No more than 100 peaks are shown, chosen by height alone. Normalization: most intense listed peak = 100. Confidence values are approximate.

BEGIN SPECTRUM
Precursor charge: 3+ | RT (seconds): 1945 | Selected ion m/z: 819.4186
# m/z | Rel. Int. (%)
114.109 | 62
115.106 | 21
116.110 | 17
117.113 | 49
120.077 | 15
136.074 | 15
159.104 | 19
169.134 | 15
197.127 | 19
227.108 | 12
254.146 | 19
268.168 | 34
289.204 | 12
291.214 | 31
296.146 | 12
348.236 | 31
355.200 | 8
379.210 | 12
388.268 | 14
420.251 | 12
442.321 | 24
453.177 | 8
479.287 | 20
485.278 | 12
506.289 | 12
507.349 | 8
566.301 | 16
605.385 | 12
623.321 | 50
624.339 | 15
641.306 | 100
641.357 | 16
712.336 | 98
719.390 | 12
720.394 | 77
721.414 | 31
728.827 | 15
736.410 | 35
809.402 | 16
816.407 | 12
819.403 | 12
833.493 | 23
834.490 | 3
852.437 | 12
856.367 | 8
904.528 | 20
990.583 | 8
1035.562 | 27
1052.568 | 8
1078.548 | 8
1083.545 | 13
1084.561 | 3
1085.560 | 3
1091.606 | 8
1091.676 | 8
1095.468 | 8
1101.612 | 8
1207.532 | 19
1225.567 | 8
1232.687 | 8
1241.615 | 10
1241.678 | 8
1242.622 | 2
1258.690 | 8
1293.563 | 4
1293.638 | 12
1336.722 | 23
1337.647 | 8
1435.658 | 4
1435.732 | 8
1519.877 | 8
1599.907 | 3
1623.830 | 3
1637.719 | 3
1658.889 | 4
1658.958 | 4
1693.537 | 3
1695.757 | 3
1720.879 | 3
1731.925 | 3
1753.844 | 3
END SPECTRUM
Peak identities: 114.109 (tag reporter); 115.106 (tag reporter); 116.110 (tag reporter); 117.113 (tag reporter); 136.074 (immonium Y); 169.134 (internal-PV-CO); 197.127 (internal-PV); 268.168 (internal-PVA); 291.214 (y1); 348.236 (y2); 379.210 (b2); 479.287 (y3); 566.301 (y4); 623.321 (y5); 641.306 (b4); 712.336 (b5); 719.390 (y6-NH3); 736.410 (y6); 809.402 (b6); 819.403 (precursor+++); 1035.562 (y9); 1207.532 (b10-H2O); 1225.567 (b10); 1720.879 (b15)
Best hit: (itraq4)-AYFDAPEGTEPVALDLGSMGK(itraq4)
Conf.: 99%
Competing matches: none close
Formula: C104[13C]6H170N24[15N]2O35S | Theoretical neutral mass: 2455.2185 Da | Share of listed intensity explained: 53% | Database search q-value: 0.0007 | Protein match: beta-galactosidase (COLO4_20195, A0A1R3J171) | Residues whose order the peaks leave open: A1-Y2, F3-D4, E7-E10, P11-V12, A13-D15

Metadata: Sample origin: Corchorus olitorius. Sample conditions: run type: fraction series; material: seedling extracellular matrix; extract: CaCl2-extracted cell wall proteins; itraq mix: uninfected control (114), Macrophomina phaseolina infected 24 h (115), 48 h (116), 96 h (117); fraction: SCX fraction 6. Proteolytic enzyme: trypsin. Instrument = TripleTOF 6600.